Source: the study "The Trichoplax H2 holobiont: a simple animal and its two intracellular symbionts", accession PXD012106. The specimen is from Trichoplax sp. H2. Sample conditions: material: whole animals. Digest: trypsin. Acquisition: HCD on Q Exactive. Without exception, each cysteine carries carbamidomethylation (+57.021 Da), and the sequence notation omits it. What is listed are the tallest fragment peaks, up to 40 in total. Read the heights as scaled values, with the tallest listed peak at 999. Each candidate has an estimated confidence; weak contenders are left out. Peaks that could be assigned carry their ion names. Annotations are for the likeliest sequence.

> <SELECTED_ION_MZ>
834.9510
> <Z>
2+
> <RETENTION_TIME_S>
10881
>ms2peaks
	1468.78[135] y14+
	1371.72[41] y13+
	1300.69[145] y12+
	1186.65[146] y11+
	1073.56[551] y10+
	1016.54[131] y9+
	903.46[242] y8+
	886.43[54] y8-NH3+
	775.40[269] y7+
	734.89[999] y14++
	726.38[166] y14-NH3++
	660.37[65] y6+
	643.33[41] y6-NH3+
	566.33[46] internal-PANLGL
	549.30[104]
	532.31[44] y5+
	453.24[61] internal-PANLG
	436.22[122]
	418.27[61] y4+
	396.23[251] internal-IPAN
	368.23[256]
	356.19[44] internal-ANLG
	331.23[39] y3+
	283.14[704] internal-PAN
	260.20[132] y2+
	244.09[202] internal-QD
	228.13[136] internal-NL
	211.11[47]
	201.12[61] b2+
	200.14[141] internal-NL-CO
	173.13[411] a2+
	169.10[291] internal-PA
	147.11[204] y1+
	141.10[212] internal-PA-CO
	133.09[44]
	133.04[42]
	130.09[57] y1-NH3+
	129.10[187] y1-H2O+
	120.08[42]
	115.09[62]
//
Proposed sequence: SIPANLGLQDQNSALK (prob. 0.99)
Modifications: none | Molecular formula: C71H121N21O25 | Theoretical neutral mass: 1667.8842 Da | Matched intensity: 90% | Protein match: Carboxylic ester hydrolase (TRIADDRAFT_1914, B3SCD3)